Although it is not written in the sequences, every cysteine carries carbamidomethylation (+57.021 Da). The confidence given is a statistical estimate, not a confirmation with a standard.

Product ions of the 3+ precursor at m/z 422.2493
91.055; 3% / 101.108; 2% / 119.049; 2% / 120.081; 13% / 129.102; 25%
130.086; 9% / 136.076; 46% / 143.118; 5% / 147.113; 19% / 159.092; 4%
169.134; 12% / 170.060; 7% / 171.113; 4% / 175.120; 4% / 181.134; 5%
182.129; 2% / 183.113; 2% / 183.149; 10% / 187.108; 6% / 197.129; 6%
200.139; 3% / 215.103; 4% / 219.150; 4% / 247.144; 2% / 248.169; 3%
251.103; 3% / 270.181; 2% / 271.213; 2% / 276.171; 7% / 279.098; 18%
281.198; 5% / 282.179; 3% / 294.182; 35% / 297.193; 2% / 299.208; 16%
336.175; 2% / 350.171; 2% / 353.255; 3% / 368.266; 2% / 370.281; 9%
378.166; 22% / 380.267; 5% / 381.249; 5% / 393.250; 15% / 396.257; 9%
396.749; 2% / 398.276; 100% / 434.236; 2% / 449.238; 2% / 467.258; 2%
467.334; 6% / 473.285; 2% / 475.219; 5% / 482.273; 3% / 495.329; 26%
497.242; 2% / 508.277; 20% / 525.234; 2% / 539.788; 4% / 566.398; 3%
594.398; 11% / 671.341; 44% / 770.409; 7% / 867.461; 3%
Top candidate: KAVVPVYDVFK (99%)
Modifications: none
Monoisotopic mass: 1263.7227 Da
Matched intensity: 86%
Observed mass: 1263.726 Da
Stretches of unproven order: K1-A2
Interpreted peaks: 101.108 a1, 120.081 F immonium, 129.102 y1-H2O, 130.086 y1-NH3, 136.076 Y immonium, 143.118 int(AV-CO), 147.113 y1, 171.113 int(AV), 182.129 b2-H2O, 183.113 b2-NH3, 187.108 int(DV-CO), 197.129 y3 2+, 200.139 b2, 215.103 int(DV), 219.150 int(VF-CO), 247.144 int(VF), 248.169 b5 2+, 251.103 int(YD-CO), 270.181 int(AVV), 271.213 a3, 276.171 y2-H2O, 279.098 int(YD), 281.198 b3-H2O, 282.179 b3-NH3, 294.182 y2, 299.208 b3, 336.175 y5 2+, 370.281 a4, 378.166 int(VYD), 380.267 b4-H2O, 381.249 b4-NH3, 393.250 y3, 398.276 b4, 434.236 y7 2+, 467.334 a5, 475.219 int(PVYD), 495.329 b5, 508.277 y4, 525.234 int(YDVF), 594.398 b6, 671.341 y5, 770.409 y6, 867.461 y7

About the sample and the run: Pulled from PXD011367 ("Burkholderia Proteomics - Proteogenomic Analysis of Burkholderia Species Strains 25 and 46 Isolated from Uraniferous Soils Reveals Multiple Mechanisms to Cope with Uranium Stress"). The sample is from Burkholderia sp. H5.7(2011). Experimental condition: strain: SRS-46; genome: SAMN08567954; material: cells; treatment: untreated (no uranium); dose: 0 µM uranium; time: 1 day; medium: 4 M medium with 0.04% yeast extract. Proteolytic enzyme: trypsin. Spectrometer: Q Exactive.